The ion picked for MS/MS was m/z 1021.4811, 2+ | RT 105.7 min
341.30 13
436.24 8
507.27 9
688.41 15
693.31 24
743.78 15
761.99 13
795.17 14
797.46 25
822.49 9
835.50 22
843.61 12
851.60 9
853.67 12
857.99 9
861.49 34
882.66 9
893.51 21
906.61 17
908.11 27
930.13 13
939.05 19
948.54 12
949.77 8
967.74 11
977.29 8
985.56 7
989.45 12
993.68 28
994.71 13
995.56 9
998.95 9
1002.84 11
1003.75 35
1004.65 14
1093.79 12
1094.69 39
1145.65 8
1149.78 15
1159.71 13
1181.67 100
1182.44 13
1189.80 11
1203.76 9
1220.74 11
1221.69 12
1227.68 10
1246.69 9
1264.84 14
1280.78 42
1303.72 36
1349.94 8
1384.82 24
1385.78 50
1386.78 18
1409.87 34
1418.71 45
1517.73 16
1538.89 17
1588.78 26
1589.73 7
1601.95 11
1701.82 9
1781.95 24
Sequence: LM[Oxidation]DGAEEVSTSAFADELIK
Estimated confidence: high
Modifications: oxidation on M2
Calculated monoisotopic mass: 2040.9562 Da
Share of listed intensity explained: 36%
Backbone bonds with an ion: 10 of 18
Protein's organism: Staphylococcus aureus
Precursor neutral mass: 2040.948 Da
Identified fragments:
* 688.41 = y6
* 835.50 = y7
* 843.61 = b8-H2O
* 861.49 = b8
* 882.66 = y17-H2O(2+)
* 906.61 = y8
* 948.54 = b9
* 993.68 = y9
* 994.71 = y9+i
* 1094.69 = y10
* 1181.67 = y11
* 1280.78 = y12
* 1409.87 = y13
* 1538.89 = y14
* 1781.95 = y17

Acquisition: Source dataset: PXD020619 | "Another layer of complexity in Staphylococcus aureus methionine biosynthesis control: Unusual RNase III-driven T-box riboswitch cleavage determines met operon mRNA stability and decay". Organism: Staphylococcus aureus subsp. aureus str. Newman. Experimental condition: strain: Newman; material: cells; medium: chemically defined medium without methionine; treatment: methionine addition after methionine deprivation; dose: 10 mM methionine; time: 240 min after methionine addition; method: Orbitrap Elite, label-free. Proteolysis: trypsin. Fragmentation was carried out by CID. Fragments were measured at unit resolution, so match them within 0.5 m/z.